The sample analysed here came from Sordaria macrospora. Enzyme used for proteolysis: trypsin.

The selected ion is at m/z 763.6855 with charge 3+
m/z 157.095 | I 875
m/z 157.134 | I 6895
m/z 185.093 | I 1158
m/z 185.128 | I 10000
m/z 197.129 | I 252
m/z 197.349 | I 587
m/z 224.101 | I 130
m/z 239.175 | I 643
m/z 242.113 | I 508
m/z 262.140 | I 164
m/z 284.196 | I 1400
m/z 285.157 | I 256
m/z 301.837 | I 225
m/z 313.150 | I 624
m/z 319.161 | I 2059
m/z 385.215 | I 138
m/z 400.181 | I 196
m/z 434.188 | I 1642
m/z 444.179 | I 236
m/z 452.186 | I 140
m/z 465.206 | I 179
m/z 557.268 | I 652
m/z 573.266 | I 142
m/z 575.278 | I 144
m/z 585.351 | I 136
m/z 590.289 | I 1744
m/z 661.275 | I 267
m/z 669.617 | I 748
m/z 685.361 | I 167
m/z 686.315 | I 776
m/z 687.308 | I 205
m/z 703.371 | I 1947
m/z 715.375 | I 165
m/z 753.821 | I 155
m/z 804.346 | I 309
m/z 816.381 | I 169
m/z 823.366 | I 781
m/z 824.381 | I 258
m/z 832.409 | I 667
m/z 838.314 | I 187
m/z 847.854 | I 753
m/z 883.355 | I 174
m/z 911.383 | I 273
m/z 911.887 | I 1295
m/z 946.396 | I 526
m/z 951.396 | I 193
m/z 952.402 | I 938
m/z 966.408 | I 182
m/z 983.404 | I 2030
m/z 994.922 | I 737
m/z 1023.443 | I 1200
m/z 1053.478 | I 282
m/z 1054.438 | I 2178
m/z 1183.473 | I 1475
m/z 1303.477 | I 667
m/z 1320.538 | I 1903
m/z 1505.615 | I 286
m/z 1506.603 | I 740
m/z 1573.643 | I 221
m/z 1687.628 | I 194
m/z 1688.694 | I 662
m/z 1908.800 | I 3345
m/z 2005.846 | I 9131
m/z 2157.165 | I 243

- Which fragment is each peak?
  157.13: a2 | 185.09: internal PS | 185.13: b2 | 197.13: internal VP | 224.10: internal PSG-18 | 242.11: internal PSG | 262.14: y2 | 284.20: b3 | 313.15: internal PSGA | 319.16: y3 | 400.18: internal PSGAS | 434.19: y4 | 444.18: internal RDGD | 452.19: internal GQHE | 573.27: y5-17 | 590.29: y5 | 685.36: y6-18 | 703.37: y6 | 832.41: y7 | 911.38: y17^2 | 946.40: y18-17^2 | 983.40: y8 | 994.92: y19-17^2 | 1054.44: y9 | 1183.47: y10 | 1320.54: y11 | 1505.62: y13 | 1908.80: y18 | 2005.85: y19

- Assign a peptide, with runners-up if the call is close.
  {"AIVPSGASTGQHEAC(+47.98)ELRDGDK": 0.90}

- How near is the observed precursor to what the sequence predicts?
  m/z calculated: 763.6852. Resulting error: +0.3 ppm.

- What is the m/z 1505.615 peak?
  m/z 1505.615 = y13; the last 13 residues (GQHEACELRDGDK), charge 1+.

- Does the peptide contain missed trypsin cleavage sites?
  The chain stayed uncut after R18, which makes 1.